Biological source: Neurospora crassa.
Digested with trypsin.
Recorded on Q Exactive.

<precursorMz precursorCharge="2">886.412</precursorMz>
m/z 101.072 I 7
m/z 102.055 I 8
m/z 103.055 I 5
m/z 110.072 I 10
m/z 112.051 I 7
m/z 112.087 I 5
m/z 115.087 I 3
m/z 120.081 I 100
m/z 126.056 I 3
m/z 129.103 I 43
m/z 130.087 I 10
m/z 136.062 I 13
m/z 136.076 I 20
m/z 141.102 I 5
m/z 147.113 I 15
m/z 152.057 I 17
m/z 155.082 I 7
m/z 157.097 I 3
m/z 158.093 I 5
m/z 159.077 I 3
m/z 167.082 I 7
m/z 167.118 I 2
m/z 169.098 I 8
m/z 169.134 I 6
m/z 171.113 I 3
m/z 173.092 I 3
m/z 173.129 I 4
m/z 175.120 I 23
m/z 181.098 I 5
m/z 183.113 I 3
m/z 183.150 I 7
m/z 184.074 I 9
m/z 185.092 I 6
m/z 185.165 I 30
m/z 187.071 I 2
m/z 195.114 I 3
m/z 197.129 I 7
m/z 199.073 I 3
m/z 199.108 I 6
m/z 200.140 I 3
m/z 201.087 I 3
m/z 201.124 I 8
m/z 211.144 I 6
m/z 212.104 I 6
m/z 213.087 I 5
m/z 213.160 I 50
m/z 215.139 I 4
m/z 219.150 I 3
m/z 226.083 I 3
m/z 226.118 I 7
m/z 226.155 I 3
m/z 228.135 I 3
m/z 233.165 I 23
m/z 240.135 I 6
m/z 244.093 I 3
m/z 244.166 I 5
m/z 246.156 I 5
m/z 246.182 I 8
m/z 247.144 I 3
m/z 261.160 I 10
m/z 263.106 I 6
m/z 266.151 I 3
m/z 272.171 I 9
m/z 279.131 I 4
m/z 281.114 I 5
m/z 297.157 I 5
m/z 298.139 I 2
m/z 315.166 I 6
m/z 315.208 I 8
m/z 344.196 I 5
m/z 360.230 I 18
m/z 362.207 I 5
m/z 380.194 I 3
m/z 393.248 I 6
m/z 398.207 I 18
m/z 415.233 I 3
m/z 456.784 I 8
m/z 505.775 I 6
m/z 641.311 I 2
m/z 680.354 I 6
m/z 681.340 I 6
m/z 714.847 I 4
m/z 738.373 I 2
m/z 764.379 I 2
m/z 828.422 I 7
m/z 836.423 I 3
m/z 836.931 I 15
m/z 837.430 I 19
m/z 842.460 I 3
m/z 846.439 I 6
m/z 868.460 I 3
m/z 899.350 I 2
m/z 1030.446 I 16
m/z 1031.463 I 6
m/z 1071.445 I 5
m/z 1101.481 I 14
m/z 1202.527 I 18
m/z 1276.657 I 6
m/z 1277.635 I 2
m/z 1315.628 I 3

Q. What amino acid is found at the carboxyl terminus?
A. Lysine, i.e. K.

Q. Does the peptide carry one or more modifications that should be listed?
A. Yes, this peptide has phosphorylation on T4.

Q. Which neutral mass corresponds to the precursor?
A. 1770.809 Da [(m/z − 1.00728) × 2].

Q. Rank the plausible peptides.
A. KADT(ph)PKDQQTGEFVK
Chance of being right: 98%

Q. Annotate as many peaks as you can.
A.
  120.081 Imm-F
  129.103 y1-H2O
  837.430 precursor-H3PO4²⁺
  398.207 b4-H3PO4
  147.113 y1
  130.087 y1-NH3
  246.182 y2
  102.055 Imm-E
  101.072 Imm-Q
  1276.657 y11
  393.248 y3
  680.354 y6
  315.166 b3
  297.157 b3-H2O
  714.847 b13-H3PO4²⁺
  183.113 b2-NH3
  200.140 b2
  764.379 b14-H3PO4²⁺
  641.311 b12-H3PO4²⁺
  738.373 b7-H3PO4
  298.139 b3-NH3

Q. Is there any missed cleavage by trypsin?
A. Missed sites: 2, after K1 and K6.

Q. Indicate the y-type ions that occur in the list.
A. y1, y2, y3, y6 and y11.